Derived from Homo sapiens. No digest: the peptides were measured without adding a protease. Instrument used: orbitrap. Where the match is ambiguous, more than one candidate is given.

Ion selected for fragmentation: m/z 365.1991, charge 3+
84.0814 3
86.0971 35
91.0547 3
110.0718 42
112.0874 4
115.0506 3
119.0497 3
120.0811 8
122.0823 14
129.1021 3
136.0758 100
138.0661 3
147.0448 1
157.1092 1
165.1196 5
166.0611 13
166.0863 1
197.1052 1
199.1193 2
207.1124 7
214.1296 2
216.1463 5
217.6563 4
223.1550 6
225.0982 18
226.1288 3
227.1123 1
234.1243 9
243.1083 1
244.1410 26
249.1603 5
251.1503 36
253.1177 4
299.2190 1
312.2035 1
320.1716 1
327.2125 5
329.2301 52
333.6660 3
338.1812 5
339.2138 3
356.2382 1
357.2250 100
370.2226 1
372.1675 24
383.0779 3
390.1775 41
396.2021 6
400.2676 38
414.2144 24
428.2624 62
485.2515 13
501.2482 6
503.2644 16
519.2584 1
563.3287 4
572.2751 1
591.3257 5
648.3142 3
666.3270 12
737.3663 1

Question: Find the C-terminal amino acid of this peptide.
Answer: Phenylalanine [F].

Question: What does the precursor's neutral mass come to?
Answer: 1092.575 Da, obtained as 3 × (m/z − 1.00728).

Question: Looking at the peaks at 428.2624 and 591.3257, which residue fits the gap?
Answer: The separation is 163.0633, consistent with tyrosine (Y) at residue mass 163.0633.

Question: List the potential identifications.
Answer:
1. RSLAYIHSF [secure]

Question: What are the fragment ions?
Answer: 86.0971 -> imm(L/I); 110.0718 -> imm(H); 112.0874 -> imm(R-NH3); 120.0811 -> imm(F); 136.0758 -> imm(Y); 166.0863 -> y1; 197.1052 -> internal HS-CO; 216.1463 -> a2; 223.1550 -> internal IH-CO; 225.0982 -> internal HS; 226.1288 -> b2-H2O; 227.1123 -> b2-NH3; 244.1410 -> b2; 251.1503 -> internal IH; 253.1177 -> y2; 320.1716 -> internal IHS-H2O; 329.2301 -> a3; 333.6660 -> y5 2+; 338.1812 -> internal IHS; 339.2138 -> b3-H2O; 357.2250 -> b3; 372.1675 -> y3-H2O; 390.1775 -> y3; 400.2676 -> a4; 414.2144 -> internal YIH; 428.2624 -> b4; 485.2515 -> y4-H2O; 501.2482 -> internal YIHS; 503.2644 -> y4; 563.3287 -> a5; 591.3257 -> b5; 648.3142 -> y5-H2O; 666.3270 -> y5; 737.3663 -> y6

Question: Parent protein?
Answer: Glycogen synthase kinase-3 beta (GSK3B, P49841), residues 167 to 175.

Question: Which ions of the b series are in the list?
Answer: b2, b3, b4 and b5.

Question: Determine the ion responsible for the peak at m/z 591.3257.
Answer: At m/z 591.3257: b5, corresponding to the first 5 residues (RSLAY), charge 1+.